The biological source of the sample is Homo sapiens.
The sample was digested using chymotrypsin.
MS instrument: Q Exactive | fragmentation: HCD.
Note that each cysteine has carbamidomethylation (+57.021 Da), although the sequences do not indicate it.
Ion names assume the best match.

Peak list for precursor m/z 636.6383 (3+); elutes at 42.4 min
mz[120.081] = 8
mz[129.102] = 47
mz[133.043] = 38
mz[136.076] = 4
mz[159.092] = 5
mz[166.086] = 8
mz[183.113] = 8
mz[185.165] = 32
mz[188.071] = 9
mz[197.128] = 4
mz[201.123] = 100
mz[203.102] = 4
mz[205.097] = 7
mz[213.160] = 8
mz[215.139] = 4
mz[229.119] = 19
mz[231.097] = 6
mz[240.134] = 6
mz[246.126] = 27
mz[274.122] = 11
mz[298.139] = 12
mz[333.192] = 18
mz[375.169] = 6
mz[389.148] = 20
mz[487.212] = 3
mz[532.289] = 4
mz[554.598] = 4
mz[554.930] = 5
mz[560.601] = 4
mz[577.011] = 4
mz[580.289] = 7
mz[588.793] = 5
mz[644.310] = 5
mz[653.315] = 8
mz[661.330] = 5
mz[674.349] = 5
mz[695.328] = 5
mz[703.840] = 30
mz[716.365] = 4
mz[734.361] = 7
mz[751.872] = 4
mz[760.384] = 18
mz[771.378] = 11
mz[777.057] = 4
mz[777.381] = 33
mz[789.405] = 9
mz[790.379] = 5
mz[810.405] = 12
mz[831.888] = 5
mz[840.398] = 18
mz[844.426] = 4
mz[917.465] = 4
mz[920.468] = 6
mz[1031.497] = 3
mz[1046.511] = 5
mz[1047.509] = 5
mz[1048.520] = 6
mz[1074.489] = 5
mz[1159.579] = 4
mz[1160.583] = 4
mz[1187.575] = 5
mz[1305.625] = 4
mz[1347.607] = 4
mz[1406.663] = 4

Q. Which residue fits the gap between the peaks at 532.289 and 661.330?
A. A gap of 129.041 fits glutamate (E), residue mass 129.043.

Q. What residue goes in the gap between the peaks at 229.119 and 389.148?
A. The interval measures 160.029 and matches cysteine (C) with carbamidomethylation, residue mass 160.031.

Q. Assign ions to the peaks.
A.
- 201.123: a2
- 133.043: C(cam) immonium
- 703.840: y11++
- 246.126: internal LC-CO
- 389.148: b3
- 229.119: b2
- 760.384: y12++
- 840.398: y13++
- 333.192: y2
- 274.122: internal LC
- 653.315: y10++
- 580.289: y9-NH3++
- 205.097: y1
- 375.169: internal CLT
- 920.468: y7
- 231.097: internal TE
- 1048.520: y8
- 695.328: y11-NH3++
- 661.330: y5
- 159.092: W immonium
- 831.888: y13-NH3++
- 644.310: y5-NH3
- 588.793: y9++
- 751.872: y12-NH3++
- 532.289: y4
- 1406.663: y11
- 197.128: internal LT-H2O
- 215.139: internal LT
- 560.601: y13+++
- 203.102: internal TE-CO
- 1305.625: y10
- 1031.497: y8-NH3
- 487.212: internal TEQQ

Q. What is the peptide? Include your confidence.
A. DLCLTEQQMKEAQKW
Match probability: 99%